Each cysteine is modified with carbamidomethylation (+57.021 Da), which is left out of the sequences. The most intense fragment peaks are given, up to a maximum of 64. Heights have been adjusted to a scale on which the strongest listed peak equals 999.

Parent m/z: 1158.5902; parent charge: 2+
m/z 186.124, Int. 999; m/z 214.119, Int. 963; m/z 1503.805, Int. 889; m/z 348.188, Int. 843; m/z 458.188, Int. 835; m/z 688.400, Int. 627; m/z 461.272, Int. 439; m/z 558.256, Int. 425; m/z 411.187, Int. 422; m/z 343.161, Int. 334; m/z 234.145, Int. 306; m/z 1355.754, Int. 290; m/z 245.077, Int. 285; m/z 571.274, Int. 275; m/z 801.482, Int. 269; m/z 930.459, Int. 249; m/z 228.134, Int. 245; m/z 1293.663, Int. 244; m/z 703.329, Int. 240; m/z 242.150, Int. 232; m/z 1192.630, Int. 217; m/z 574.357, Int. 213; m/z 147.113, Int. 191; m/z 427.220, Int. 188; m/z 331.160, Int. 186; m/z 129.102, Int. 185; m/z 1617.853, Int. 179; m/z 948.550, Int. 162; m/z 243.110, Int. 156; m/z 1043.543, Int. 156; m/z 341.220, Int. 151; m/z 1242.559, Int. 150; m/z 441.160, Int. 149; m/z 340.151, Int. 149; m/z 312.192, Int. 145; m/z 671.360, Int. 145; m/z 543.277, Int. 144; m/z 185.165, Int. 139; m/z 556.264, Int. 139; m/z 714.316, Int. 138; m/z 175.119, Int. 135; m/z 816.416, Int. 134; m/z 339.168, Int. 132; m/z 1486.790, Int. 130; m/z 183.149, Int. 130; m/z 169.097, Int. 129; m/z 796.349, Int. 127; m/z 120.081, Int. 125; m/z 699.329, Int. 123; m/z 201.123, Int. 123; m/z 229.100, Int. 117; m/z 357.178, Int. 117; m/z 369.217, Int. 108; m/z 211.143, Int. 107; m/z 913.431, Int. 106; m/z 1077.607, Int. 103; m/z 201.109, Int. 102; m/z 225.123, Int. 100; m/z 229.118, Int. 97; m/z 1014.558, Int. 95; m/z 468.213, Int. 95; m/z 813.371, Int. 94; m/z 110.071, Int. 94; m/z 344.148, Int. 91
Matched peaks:
147.113,y1
234.145,y2
348.188,y3
461.272,y4
574.357,y5
688.400,y6
801.482,y7
948.550,y8
1192.630,y10
1293.663,y11
1503.805,y13
1617.853,y14
214.119,b2
343.161,b3
458.188,b4
571.274,b5
699.329,b6
813.371,b7
129.102,y1-H2O
331.160,y3-NH3
1486.790,y13-NH3
441.160,b4-NH3
796.349,b7-NH3
186.124,a2
543.277,a5
183.149,int. PL-CO
201.123,int. VE-CO
211.143,int. PL
228.134,int. IN
229.118,int. VE
242.150,int. LQ
243.110,int. QN
245.077,int. ED
312.192,int. PLT
341.220,int. INL
344.148,int. VED
357.178,int. DLQ
427.220,int. PLTD
556.264,int. PLTDE
703.329,int. PLTDEF
120.081,Imm-F
Top hit: NVEDLQNPLTDEFINLINSK
Match confidence: confident
Next best: n/a
Elemental formula: C101H162N26O36
Precursor mass error: +0.6 ppm
Intensity explained: 76%
Cleavages seen: 16 of 19
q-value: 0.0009
Peptide ends: one end was not made by the enzyme
Residues the ladder does not order: N1-V2, P8-L9, D11-E12

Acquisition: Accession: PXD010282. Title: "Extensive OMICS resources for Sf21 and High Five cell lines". The study's record names Spodoptera frugiperda and Trichoplusia ni. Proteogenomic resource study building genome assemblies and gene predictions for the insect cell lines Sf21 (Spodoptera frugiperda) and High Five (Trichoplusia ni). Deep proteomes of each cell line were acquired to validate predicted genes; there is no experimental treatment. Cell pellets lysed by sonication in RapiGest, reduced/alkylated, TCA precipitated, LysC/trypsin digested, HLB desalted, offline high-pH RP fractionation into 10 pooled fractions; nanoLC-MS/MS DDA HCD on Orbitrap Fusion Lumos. Experimental condition: strain: Sf21; material: cells; extract: tryptic peptides, high pH reversed-phase prefractionated; method: MaxQuant Andromeda peak list, HCD FTMS. Digested with trypsin. Charge deconvolution was applied to those fragments whose charge was readable.